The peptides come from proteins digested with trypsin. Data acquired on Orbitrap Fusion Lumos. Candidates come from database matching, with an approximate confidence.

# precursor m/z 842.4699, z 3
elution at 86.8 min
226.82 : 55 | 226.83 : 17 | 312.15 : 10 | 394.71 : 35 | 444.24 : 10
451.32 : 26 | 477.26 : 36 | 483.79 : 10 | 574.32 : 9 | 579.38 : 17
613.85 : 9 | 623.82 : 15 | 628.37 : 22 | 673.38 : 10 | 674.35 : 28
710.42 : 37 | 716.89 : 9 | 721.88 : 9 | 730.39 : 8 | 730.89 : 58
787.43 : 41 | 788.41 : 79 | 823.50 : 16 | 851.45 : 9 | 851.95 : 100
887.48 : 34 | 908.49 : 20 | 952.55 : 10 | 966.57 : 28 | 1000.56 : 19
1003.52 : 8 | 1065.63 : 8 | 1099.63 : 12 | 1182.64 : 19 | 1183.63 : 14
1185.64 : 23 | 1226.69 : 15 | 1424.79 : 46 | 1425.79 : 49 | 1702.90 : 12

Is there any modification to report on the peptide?
Yes, the peptide bears a TMTpro tag on the N-terminus and a TMTpro tag on K16.

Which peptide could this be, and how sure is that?
[+304.2071]-IERGEMPETLLEIMQK[+304.2071]
ID confidence: 99%

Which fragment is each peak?
ion	m/z
y1	451.32
y2	579.38
y3	710.42
y4	823.50
y5	952.55
y6	1065.63
b8++	623.82
b9++	674.35
b10++	730.89
b11++	787.43
b12	1702.90
b12++	851.95
b13++	908.49
b6-NH3	1003.52
b10-H2O++	721.88

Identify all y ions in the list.
y1, y2, y3, y4, y5 and y6.

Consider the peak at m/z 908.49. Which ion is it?
It is b13++ at m/z 908.49: the first 13 residues (IERGEMPETLLEI), charge 2+.